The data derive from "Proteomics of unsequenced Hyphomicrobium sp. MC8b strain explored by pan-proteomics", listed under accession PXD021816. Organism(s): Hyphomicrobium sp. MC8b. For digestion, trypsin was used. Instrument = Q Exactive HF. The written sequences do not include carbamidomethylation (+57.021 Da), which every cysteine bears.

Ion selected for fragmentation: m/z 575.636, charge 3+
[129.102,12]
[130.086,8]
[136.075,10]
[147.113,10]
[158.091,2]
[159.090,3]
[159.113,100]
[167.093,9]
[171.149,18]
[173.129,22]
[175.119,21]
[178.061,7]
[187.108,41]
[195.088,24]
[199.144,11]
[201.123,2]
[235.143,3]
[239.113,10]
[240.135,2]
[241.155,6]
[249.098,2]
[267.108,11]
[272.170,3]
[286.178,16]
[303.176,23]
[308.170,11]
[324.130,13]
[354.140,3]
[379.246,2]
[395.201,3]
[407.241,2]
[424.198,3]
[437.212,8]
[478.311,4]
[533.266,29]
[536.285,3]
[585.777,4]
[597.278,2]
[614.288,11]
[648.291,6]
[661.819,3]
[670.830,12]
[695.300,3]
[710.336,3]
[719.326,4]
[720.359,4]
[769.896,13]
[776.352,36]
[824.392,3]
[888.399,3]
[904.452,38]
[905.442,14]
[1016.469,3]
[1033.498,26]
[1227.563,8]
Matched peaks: 175.119 [y1] | 303.176 [y2] | 533.266 [y4] | 648.291 [y5] | 719.326 [y6] | 776.352 [y7] | 904.452 [y8] | 1033.498 [y9] | 585.777 [y10 2+] | 1227.563 [y11] | 614.288 [y11 2+] | 670.830 [y12 2+] | 720.359 [y13 2+] | 769.896 [y14 2+] | 187.108 [b2] | 286.178 [b3] | 158.091 [y1-NH3] | 1016.469 [y9-NH3] | 661.819 [y12-H2O 2+] | 159.113 [a2] | 167.093 [GH-CO internal] | 171.149 [VV-CO internal] | 195.088 [GH internal] | 199.144 [VV internal] | 239.113 [HE-CO internal] | 249.098 [HE-H2O internal] | 267.108 [HE internal] | 308.170 [LGH internal] | 324.130 [GHE internal] | 395.201 [HEK internal] | 407.241 [VLGH internal] | 437.212 [LGHE internal]
Likeliest peptide: SVVVLGHEKGADTEQR
Est. probability: 0.99
Alternatives: none
Monoisotopic mass: 1723.8853 Da; Explained intensity: 80%; Bond coverage: 13 of 15; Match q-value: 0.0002; Protein: Acetyl-coenzyme A carboxylase carboxyl transferase subunit alpha (accA, A0A1I7NRY4); Position in protein: 115-130; Measured neutral mass: 1723.886 Da; Stretches of unproven order: S1-V2, T13-E14